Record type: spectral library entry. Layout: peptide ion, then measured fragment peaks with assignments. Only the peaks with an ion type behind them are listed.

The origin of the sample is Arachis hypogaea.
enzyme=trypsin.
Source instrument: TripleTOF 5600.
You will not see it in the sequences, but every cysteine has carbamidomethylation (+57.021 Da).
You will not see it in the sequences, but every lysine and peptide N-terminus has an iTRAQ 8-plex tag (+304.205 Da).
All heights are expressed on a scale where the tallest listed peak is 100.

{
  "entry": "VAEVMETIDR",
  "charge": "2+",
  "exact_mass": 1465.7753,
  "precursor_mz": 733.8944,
  "masses": [158.09, 175.12, 376.28, 404.27, 475.33, 504.28, 604.37, 633.32, 703.44, 863.42, 963.52, 1063.49, 1064.55],
  "heights": [24, 91, 32, 63, 37, 29, 41, 27, 30, 36, 25, 100, 39],
  "ion": ["y(1)-NH3", "y(1)", "a(1)", "b(1)", "b(2)", "y(4)", "b(3)", "y(5)", "b(4)", "y(7)", "b(6)", "y(9)", "b(7)"]
}
Conf.: firm, 99%

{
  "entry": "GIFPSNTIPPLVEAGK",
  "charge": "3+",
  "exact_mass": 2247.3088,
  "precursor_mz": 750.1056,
  "masses": [305.21, 362.23, 447.32, 451.32, 475.32, 508.34, 579.38, 622.38, 708.42, 719.44, 807.48, 1003.55, 1021.55, 1114.66, 1134.65],
  "heights": [38, 24, 15, 48, 37, 32, 19, 50, 24, 15, 18, 18, 15, 100, 36],
  "ion": ["whole tag", "b(1)", "a(2)", "y(1)", "b(2)", "y(2)", "y(3)", "b(3)", "y(4)", "b(4)", "y(5)", "b(7)-H2O", "b(7)", "y(8)", "b(8)"]
}
Conf.: firm, 99%

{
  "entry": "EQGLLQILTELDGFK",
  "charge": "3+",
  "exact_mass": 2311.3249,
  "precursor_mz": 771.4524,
  "masses": [305.21, 434.25, 451.31, 459.21, 562.31, 619.34, 655.40, 704.42, 732.42, 817.50, 845.50, 883.50, 973.55, 1086.64],
  "heights": [19, 36, 59, 19, 23, 70, 31, 31, 87, 16, 47, 28, 100, 31],
  "ion": ["whole tag", "b(1)", "y(1)", "internal TELD", "b(2)", "b(3)", "y(3)", "a(4)", "b(4)", "a(5)", "b(5)", "y(5)", "b(6)", "b(7)"]
}
Conf.: firm, 99%